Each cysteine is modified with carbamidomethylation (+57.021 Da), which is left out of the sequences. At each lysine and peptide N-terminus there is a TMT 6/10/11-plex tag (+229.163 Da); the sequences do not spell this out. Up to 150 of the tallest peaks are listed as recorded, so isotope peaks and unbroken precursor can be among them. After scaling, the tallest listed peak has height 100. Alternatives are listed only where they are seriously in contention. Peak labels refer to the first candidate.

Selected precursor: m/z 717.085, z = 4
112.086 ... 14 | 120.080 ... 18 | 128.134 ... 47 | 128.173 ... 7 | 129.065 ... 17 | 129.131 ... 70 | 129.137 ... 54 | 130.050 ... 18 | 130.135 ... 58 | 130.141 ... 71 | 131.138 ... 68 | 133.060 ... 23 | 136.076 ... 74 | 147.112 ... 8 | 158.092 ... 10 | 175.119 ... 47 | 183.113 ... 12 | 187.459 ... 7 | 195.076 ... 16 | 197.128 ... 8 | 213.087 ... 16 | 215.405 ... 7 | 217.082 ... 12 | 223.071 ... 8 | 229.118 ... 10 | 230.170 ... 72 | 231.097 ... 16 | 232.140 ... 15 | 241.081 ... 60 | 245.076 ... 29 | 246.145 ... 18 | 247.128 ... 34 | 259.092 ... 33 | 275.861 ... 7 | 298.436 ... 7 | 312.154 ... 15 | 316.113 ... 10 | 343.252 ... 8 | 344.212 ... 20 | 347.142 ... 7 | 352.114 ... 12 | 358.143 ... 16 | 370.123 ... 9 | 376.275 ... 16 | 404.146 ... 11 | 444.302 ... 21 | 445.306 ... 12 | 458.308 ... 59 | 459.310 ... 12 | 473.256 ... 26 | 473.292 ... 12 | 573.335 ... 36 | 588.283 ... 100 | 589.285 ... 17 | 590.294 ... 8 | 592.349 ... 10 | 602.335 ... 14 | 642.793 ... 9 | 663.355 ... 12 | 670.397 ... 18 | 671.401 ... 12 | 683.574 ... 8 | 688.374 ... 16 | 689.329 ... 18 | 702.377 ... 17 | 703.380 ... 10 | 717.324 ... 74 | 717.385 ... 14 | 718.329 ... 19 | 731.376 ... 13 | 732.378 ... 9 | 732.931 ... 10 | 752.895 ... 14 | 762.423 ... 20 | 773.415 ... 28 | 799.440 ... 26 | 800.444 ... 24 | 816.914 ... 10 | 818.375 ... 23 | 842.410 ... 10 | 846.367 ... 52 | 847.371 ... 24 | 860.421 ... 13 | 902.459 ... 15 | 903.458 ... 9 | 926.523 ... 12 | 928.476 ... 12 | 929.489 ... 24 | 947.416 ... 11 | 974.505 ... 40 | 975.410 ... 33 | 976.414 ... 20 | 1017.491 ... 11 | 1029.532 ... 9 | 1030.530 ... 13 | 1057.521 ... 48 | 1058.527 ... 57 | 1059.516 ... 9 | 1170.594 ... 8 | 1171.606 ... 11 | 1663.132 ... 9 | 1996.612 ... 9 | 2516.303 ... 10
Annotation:
mz,ion
175.119,y1 +R
232.140,y2 +G
458.308,y4 +LL
573.335,y5 +D
702.377,y6 +E
773.415,y7 +A
902.459,y8 +E
1017.491,y9 +D
816.914,y12^2 +EEK
344.212,b1 +N
473.256,b2 +E
588.283,b3 +D
846.367,b5 +EE
975.410,b6 +E
158.092,y1-NH3
818.375,a5
947.416,a6
316.113,internal-DEA
602.335,internal-EKD
731.376,internal-EEKD
112.086,imm R-NH3
230.170,whole tag
128.134,reporter
129.131,reporter
129.137,reporter
130.135,reporter
130.141,reporter
131.138,reporter
459.310,y4 13C
589.285,b3 13C
590.294,b3 13C2
703.380,y6 13C
732.378,internal-EEKD 13C
847.371,b5 13C
903.458,y8 13C
976.414,b6 13C
Best match: NEDEEEEEEEKDEAEDLLGR
P(correct): 0.99
Modifications: only the fixed ones; Theoretical neutral mass: 2864.3089 Da; Share of listed intensity explained: 48%; Backbone bonds with an ion: 14 of 19; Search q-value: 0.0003; Protein match: FACT complex subunit SPT16 (SUPT16H, Q9Y5B9); Organism: Homo sapiens; Neutral mass: 2864.311 Da; Order not shown by the fragments: E9-K11

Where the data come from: Derived from Homo sapiens. Proteins were digested with trypsin. For these measurements the instrument was Q Exactive.